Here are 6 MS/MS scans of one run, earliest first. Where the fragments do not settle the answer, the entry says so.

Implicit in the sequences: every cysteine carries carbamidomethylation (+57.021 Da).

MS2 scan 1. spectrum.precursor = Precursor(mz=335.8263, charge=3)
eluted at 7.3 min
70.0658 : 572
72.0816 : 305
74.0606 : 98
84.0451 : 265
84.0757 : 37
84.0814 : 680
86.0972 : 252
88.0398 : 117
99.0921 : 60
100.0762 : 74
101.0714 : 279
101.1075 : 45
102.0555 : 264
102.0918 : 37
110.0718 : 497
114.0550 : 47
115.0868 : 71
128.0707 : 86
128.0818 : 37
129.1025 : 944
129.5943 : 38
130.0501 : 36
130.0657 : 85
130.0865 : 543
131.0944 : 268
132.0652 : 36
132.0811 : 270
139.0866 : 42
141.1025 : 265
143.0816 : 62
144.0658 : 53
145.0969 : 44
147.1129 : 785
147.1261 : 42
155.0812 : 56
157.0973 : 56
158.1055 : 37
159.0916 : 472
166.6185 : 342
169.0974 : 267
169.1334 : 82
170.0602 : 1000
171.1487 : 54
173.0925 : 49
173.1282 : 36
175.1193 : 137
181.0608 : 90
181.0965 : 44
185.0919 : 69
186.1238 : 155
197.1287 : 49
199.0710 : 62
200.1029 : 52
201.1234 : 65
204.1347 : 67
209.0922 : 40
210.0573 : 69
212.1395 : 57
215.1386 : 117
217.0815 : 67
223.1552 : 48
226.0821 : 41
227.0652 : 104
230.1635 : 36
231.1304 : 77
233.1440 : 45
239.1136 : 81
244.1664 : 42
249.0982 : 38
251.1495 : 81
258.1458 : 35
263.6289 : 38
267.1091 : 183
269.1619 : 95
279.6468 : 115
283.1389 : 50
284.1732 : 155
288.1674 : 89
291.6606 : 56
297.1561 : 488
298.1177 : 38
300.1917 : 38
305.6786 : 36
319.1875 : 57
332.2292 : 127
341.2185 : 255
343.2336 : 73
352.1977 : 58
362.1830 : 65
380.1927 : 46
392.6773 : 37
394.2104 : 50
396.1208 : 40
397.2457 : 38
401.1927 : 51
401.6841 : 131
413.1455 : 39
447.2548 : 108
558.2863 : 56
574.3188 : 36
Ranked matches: {"WQDEDGKK": "80%", "something else": "20%"}
Annotated peaks:
y1: 147.1129
y1^2: 74.0606
y3: 332.2292
y3^2: 166.6185
y4: 447.2548
y1-H2O: 129.1025
y1-NH3: 130.0865
y2-NH3^2: 129.5943
y3-NH3^2: 158.1055
y5-H2O: 558.2863
y5-H2O^2: 279.6468
y7-H2O^2: 401.1927
y7-NH3^2: 401.6841
b2-NH3: 298.1177
b3-NH3: 413.1455
imm. E-H2O: 84.0451
imm. K-NH3: 84.0814
imm. D: 88.0398
imm. Q: 101.0714
imm. K: 101.1075
imm. E: 102.0555
imm. W: 159.0916

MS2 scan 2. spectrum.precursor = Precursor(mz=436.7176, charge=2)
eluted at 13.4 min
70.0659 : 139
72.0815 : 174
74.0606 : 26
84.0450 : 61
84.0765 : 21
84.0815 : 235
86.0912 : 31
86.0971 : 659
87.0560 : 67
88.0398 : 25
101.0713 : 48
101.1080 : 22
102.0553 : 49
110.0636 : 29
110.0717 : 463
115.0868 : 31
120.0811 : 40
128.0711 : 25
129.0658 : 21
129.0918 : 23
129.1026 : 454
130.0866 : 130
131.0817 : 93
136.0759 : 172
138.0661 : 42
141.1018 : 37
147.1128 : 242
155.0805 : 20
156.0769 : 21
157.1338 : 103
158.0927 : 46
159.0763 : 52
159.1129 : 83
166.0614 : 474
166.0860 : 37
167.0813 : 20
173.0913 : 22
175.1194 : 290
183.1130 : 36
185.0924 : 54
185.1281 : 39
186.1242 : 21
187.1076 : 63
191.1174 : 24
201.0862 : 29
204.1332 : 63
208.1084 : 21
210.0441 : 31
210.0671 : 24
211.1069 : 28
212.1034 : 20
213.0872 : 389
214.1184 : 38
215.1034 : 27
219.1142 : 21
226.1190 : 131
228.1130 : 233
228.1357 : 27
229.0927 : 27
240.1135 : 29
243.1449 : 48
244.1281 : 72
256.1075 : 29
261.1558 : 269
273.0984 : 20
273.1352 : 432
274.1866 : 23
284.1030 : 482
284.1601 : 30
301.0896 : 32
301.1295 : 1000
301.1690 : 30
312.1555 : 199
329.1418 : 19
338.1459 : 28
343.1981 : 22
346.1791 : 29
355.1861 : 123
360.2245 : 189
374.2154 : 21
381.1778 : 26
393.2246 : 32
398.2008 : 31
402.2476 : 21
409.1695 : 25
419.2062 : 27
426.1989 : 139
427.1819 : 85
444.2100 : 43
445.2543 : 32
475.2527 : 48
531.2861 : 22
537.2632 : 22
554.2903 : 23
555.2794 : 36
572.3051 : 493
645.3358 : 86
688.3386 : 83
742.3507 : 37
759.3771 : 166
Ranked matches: {"YHPDVNK": "99%"}
PTMs: none
Formula: C39H57N11O12
Order taken from the database: none
Annotated peaks:
y1: 147.1128
y2: 261.1558
y3: 360.2245
y4: 475.2527
y5: 572.3051
y6^2: 355.1861
b2: 301.1295
y1-H2O: 129.1026
y1-NH3: 130.0866
y2-H2O: 243.1449
y2-NH3: 244.1281
y3-NH3: 343.1981
y5-H2O: 554.2903
y5-NH3: 555.2794
y6-H2O^2: 346.1791
a2: 273.1352
PDV internal: 312.1555
PDVN internal: 426.1989
imm. P: 70.0659
imm. V: 72.0815
imm. K-NH3: 84.0815
imm. N: 87.0560
imm. D: 88.0398
imm. K: 101.1080
imm. H: 110.0717
imm. Y: 136.0759

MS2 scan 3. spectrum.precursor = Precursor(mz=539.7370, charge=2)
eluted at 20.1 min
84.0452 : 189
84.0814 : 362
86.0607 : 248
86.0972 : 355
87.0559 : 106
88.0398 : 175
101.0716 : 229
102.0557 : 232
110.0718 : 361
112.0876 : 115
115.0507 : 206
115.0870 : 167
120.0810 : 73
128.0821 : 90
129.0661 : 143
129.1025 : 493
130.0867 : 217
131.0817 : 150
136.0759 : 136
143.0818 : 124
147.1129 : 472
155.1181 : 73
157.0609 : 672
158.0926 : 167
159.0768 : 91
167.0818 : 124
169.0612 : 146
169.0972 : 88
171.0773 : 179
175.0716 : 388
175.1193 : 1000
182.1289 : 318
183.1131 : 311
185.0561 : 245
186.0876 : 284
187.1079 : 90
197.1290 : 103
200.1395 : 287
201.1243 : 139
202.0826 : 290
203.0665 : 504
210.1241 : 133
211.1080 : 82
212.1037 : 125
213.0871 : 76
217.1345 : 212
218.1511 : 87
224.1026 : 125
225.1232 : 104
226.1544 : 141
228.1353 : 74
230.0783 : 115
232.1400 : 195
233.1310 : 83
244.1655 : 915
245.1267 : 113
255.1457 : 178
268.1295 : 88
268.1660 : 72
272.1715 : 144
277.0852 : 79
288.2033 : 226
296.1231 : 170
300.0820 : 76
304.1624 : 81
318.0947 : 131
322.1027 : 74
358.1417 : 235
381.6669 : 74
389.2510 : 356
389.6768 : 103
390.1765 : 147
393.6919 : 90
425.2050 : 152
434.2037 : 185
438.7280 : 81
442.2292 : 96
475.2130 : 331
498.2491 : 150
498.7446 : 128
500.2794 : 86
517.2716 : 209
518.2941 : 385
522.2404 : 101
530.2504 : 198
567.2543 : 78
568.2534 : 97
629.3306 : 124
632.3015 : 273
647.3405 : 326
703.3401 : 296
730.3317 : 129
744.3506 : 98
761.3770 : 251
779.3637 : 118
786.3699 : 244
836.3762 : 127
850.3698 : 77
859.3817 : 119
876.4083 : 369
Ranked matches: {"SDDNEETLR": "99%"}
PTMs: none
Formula: C41H67N13O21
Order taken from the database: S1-D2
Annotated peaks:
y1: 175.1193
y2: 288.2033
y3: 389.2510
y4: 518.2941
y5: 647.3405
y6: 761.3770
y7: 876.4083
b2: 203.0665
b3: 318.0947
y1-NH3: 158.0926
y4-H2O: 500.2794
y5-H2O: 629.3306
y6-NH3: 744.3506
y7-NH3: 859.3817
b2-H2O: 185.0561
b3-H2O: 300.0820
a2: 175.0716
imm. E-H2O: 84.0452
imm. L/I: 86.0972
imm. N: 87.0559
imm. D: 88.0398
imm. E: 102.0557
imm. R-NH3: 112.0876

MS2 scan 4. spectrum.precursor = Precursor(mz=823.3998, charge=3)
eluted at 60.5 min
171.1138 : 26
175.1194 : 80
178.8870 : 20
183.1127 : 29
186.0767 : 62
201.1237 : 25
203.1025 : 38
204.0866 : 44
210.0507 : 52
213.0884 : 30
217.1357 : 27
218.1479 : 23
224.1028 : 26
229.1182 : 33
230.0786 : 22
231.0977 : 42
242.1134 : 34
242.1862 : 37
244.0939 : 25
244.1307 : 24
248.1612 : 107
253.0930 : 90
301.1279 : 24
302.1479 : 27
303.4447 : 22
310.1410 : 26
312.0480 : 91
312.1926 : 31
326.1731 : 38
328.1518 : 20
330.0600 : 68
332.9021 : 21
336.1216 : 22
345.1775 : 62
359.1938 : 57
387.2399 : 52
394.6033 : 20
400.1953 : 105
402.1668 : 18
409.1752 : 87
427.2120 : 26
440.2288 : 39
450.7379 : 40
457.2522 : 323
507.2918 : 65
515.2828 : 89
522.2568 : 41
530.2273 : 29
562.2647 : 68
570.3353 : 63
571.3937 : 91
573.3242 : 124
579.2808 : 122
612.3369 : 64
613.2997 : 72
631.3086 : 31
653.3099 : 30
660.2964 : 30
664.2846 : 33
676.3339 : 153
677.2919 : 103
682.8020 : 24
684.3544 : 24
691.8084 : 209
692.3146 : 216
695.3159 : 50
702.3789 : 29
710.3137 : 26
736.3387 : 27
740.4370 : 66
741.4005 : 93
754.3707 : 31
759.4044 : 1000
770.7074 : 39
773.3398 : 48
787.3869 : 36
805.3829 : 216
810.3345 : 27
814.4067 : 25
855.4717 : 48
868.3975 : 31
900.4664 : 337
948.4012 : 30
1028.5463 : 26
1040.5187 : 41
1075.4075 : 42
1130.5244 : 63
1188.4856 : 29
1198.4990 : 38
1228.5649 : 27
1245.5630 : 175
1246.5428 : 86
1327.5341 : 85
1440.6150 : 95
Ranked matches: {"GTTEGGDHLSNEELKPTEPVETK": "90%"}
PTMs: none
Formula: C103H166N28O42
Order taken from the database: G1-T2, T3-E4, G5-E12, P16-T17, P19-E21, T22-K23
Annotated peaks:
y2: 248.1612
y5: 573.3242
y6: 702.3789
y8: 900.4664
y8^2: 450.7379
y9: 1028.5463
y19^2: 1040.5187
y21^3: 770.7074
b12: 1198.4990
b13: 1327.5341
b13^2: 664.2846
b14: 1440.6150
y3-H2O: 359.1938
y6-H2O: 684.3544
b3-H2O: 242.1134

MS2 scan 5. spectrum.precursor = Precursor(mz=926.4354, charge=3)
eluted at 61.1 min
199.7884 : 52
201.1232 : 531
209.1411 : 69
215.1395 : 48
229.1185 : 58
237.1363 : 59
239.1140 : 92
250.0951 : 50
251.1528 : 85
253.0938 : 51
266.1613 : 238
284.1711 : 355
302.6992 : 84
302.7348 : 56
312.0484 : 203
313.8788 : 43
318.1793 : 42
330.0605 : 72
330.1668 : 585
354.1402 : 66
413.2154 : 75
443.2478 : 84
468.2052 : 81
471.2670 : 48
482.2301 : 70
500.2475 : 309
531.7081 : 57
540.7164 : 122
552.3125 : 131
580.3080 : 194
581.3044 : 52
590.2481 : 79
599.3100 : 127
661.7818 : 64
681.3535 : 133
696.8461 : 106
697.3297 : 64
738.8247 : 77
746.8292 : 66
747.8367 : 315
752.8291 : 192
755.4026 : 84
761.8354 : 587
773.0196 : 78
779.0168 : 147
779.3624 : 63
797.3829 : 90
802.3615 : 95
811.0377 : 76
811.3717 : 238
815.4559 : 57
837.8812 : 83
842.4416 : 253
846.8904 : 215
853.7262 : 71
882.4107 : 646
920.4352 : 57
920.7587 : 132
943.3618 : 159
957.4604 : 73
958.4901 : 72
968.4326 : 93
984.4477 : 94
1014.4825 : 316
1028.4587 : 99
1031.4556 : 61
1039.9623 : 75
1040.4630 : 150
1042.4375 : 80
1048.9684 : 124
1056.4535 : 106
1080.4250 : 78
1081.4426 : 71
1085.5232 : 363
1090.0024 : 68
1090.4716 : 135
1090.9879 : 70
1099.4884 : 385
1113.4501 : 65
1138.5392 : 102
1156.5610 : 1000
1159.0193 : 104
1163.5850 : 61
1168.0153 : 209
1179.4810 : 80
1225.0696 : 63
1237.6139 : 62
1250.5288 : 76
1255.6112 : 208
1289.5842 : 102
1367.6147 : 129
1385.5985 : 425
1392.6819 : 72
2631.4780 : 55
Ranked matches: {"TVEIHTETEETDHVAAGDSGVVSEHK": "99%"}
PTMs: none
Formula: C115H181N33O47
Order taken from the database: T1-V2, T8-D12, H25-K26
Annotated peaks:
y2: 284.1711
y3: 413.2154
y4: 500.2475
y5: 599.3100
y7: 755.4026
y8: 842.4416
y9: 957.4604
y10: 1014.4825
y11: 1085.5232
y12: 1156.5610
y13: 1255.6112
y14: 1392.6819
y14^2: 696.8461
y19^2: 984.4477
y20^2: 1048.9684
y21^2: 1099.4884
y22^2: 1168.0153
b2: 201.1232
b3: 330.1668
b4: 443.2478
b5: 580.3080
b6: 681.3535
b12: 1385.5985
b13^2: 761.8354
b14^2: 811.3717
b15^2: 846.8904
b16^2: 882.4107
b18^2: 968.4326
b20^2: 1040.4630
b21^2: 1090.0024
y2-H2O: 266.1613
y4-H2O: 482.2301
y5-H2O: 581.3044
y12-H2O: 1138.5392
y13-H2O: 1237.6139
y20-H2O^2: 1039.9623
y21-H2O^2: 1090.4716
y21-NH3^2: 1090.9879
y22-H2O^2: 1159.0193
b12-H2O: 1367.6147
b13-H2O^2: 752.8291
b14-H2O^2: 802.3615
b15-H2O^2: 837.8812
b20-H2O^2: 1031.4556
a5: 552.3125
p-H2O^3: 920.4352
p-NH3^3: 920.7587
HV-CO internal: 209.1411
VE internal: 229.1185
HV internal: 237.1363
HT internal: 239.1140
DH internal: 253.0938
TDH internal: 354.1402

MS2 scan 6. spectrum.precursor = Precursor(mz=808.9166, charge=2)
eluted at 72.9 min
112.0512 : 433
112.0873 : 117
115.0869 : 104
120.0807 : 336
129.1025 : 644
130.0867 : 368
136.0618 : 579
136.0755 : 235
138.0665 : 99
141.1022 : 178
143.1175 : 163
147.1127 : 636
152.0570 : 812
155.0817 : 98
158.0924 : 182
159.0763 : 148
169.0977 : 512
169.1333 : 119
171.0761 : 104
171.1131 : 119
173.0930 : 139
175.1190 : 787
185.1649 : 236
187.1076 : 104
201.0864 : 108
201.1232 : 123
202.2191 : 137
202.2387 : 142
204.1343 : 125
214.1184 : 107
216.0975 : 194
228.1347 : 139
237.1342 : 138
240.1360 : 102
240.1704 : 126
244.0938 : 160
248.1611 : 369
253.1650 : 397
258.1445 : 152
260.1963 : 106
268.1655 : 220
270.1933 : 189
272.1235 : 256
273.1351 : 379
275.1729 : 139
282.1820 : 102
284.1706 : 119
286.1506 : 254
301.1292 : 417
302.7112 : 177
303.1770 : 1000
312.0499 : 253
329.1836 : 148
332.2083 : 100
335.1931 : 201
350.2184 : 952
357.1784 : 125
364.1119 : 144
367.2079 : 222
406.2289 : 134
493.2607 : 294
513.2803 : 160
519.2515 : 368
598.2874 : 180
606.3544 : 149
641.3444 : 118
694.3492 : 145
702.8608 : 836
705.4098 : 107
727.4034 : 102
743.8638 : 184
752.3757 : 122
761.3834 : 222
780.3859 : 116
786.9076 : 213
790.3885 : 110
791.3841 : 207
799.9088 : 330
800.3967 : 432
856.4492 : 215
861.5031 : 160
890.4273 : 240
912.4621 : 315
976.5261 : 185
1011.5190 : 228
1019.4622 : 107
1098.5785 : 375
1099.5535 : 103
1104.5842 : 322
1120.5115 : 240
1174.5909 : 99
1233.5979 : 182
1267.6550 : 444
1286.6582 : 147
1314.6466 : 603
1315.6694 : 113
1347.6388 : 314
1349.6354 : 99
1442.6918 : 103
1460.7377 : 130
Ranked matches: {"IRNLTEELESEQR": "99%"}
PTMs: none
Formula: C66H113N21O26
Order taken from the database: L8-E9, S10-E11
Annotated peaks:
y1: 175.1190
y2: 303.1770
y4: 519.2515
y6: 761.3834
y7: 890.4273
y8: 1019.4622
y9: 1120.5115
y10: 1233.5979
y11: 1347.6388
y12^2: 752.3757
b2: 270.1933
b6: 727.4034
b7: 856.4492
b9: 1098.5785
b11: 1314.6466
b12: 1442.6918
y1-NH3: 158.0924
y2-NH3: 286.1506
y12-NH3^2: 743.8638
b2-NH3: 253.1650
b3-NH3: 367.2079
a11: 1286.6582
p-H2O^2: 799.9088
p-NH3^2: 800.3967
NLT internal: 329.1836
imm. R-NH3: 112.0873

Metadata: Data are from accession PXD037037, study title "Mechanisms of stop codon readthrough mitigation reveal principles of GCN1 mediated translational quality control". The study covers Caenorhabditis elegans and Homo sapiens. The digesting enzyme was trypsin. MS/MS on Q Exactive HF, fragmentation by HCD.